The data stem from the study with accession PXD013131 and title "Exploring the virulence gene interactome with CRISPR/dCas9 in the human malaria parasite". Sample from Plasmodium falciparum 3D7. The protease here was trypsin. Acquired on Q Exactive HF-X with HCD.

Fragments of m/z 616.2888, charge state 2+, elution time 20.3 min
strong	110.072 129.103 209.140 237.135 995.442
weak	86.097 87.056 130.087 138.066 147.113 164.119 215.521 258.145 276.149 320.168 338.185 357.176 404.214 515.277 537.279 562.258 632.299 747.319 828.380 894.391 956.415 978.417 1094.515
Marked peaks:
* 147.113 = y1
* 404.214 = y3
* 632.299 = y5
* 747.319 = y6
* 894.391 = y7
* 995.442 = y8
* 1094.515 = y9
* 237.135 = b2
* 338.185 = b3
* 956.415 = b8
* 129.103 = y1-18
* 130.087 = y1-17
* 258.145 = y2-18
* 978.417 = y8-17
* 320.168 = b3-18
* 209.140 = a2
* 87.056 = immonium N
* 110.072 = immonium H
Match: HVTFDNNQEK, very high
PTMs: none; Molecular formula: C52H78N16O19; Error: +0.1 ppm; Matched intensity: 84%; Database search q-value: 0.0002; From protein: Nucleosome assembly protein (PF3D7_0919000, Q8I2W3); Position in protein: 141-150; Species: Plasmodium falciparum; Neutral mass: 1230.563 Da